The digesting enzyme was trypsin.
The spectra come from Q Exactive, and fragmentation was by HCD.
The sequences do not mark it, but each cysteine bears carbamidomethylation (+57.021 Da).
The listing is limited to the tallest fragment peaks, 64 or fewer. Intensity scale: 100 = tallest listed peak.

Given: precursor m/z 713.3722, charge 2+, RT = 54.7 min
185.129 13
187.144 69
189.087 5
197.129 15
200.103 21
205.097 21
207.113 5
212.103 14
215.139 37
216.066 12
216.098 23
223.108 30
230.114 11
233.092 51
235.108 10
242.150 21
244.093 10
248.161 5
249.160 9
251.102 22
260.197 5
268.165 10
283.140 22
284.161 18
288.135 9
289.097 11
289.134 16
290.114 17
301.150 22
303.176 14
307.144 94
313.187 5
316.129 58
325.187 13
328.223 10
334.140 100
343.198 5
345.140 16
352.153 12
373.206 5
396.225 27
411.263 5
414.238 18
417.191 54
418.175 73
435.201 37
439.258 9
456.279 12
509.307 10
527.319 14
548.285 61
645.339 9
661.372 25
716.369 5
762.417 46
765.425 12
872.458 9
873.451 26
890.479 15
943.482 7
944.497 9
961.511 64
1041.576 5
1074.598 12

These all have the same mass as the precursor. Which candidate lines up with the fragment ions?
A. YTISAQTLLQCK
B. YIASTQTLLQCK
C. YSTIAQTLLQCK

Which one? C, YSTIAQTLLQCK. Matched b and y ion counts: 7 for A, 6 for B and 10 for C.

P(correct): 0.99
Fragment matches: [(307.144, "y2"), (435.201, "y3"), (548.285, "y4"), (661.372, "y5"), (762.417, "y6"), (890.479, "y7"), (961.511, "y8"), (1074.598, "y9"), (251.102, "b2"), (352.153, "b3"), (289.134, "y2-H2O"), (290.114, "y2-NH3"), (417.191, "y3-H2O"), (418.175, "y3-NH3"), (872.458, "y7-H2O"), (873.451, "y7-NH3"), (233.092, "b2-H2O"), (334.140, "b3-H2O"), (223.108, "a2"), (185.129, "internal IA"), (187.144, "internal TI-CO"), (189.087, "internal ST"), (197.129, "internal TI-H2O"), (200.103, "internal AQ"), (212.103, "internal QT-H2O"), (215.139, "internal TI"), (230.114, "internal QT"), (242.150, "internal LQ"), (283.140, "internal AQT-H2O"), (289.097, "internal QC"), (301.150, "internal AQT"), (313.187, "internal IAQ"), (325.187, "internal QTL-H2O"), (328.223, "internal TLL"), (343.198, "internal QTL"), (373.206, "internal STIA"), (456.279, "internal QTLL")]